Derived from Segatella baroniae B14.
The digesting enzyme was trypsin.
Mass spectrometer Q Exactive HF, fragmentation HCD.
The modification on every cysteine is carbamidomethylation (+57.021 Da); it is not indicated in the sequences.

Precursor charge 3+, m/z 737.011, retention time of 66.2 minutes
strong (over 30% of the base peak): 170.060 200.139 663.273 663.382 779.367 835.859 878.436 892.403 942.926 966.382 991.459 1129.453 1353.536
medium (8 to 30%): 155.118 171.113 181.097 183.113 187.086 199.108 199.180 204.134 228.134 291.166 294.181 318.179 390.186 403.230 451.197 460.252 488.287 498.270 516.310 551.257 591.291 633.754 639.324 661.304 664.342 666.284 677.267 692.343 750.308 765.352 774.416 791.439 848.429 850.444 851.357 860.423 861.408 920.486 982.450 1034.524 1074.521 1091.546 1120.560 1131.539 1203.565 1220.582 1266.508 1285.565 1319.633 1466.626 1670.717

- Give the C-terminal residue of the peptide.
  Lysine (K).

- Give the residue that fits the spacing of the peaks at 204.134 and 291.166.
  Spacing 87.032 -> serine (S), residue mass 87.032.

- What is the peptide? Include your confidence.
    NIPTIGFISHYDTSPDCSGK, secure

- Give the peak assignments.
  {"y2": 204.13, "y3": 291.17, "y4": 451.20, "y6": 663.27, "y7": 750.31, "y8": 851.36, "y9": 966.38, "y10": 1129.45, "y11": 1266.51, "y11²⁺": 633.75, "y12": 1353.54, "y12²⁺": 677.27, "y13": 1466.63, "y15": 1670.72, "y15²⁺": 835.86, "y16²⁺": 892.40, "y17²⁺": 942.93, "y18²⁺": 991.46, "y18³⁺": 661.30, "b2": 228.13, "y18-H2O²⁺": 982.45, "a2": 200.14, "int PT-H2O": 181.10, "int PT": 199.11, "int IGF": 318.18}
Likely interfering peptide: LGEHNIDVLEGNEQFINAAK/3 at m/z 737.70, with b2 171.11, y4 403.23, y5 516.31, b5 551.26, y6 663.38, b6 664.34, b7 779.37, y7 791.44, b8 878.44, y8 920.49, y9 1034.52, y10 1091.55, b10 1120.56, y11 1220.58